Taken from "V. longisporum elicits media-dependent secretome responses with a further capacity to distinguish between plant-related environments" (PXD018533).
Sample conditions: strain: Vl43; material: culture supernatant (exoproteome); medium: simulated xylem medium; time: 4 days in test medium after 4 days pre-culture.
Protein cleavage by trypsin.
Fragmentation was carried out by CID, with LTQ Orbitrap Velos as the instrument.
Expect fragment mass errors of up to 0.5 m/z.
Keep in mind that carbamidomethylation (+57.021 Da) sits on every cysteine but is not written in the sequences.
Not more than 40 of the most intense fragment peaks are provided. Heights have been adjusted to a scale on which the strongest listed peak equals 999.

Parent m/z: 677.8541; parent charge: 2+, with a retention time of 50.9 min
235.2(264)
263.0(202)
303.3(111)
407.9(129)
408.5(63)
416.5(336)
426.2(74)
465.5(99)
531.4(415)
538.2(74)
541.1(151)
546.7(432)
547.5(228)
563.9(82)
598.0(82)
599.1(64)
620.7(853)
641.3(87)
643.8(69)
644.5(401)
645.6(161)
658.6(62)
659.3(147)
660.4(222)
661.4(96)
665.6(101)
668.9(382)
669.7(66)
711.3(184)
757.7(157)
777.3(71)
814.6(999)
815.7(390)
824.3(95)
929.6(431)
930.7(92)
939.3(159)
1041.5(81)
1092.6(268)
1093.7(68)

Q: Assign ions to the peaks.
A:
y2+ +KR 303.3
y3+ +I 416.5
y4+ +D 531.4
y5+ +L 644.5
y6+ +L 757.7
y7+ +G 814.6
y7++ 407.9
y8+ +D 929.6
y8++ 465.5
y9+ +Y 1092.6
y9++ 546.7
y10++ +F 620.7
b2+ +DF 263.0
b3+ +Y 426.2
b4+ +D 541.1
b6+ +GL 711.3
b7+ +L 824.3
b8+ +D 939.3
a2+ 235.2
prec-H2O++ 668.9
y5+ isotope 645.6
y7+ isotope 815.7
y8+ isotope 930.7
y9+ isotope 1093.7

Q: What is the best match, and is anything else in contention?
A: DFYDGLLDIKR
How sure: 99%
Alternatives: nothing close

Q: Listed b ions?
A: b2, b3, b4, b6, b7 and b8.

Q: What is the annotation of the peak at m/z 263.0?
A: m/z 263.0 is identified as b2+, representing the first 2 residues (DF), charge 1+.

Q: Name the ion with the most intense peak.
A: m/z 814.6 is assigned as y7+, that is, the last 7 residues (GLLDIKR), charge 1+.

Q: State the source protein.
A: Tryptophan--tRNA ligase, cytoplasmic (BN1708_004121, A0A0G4LVJ7), residues 1171 to 1181; the same sequence is also encoded elsewhere (other genes: 2).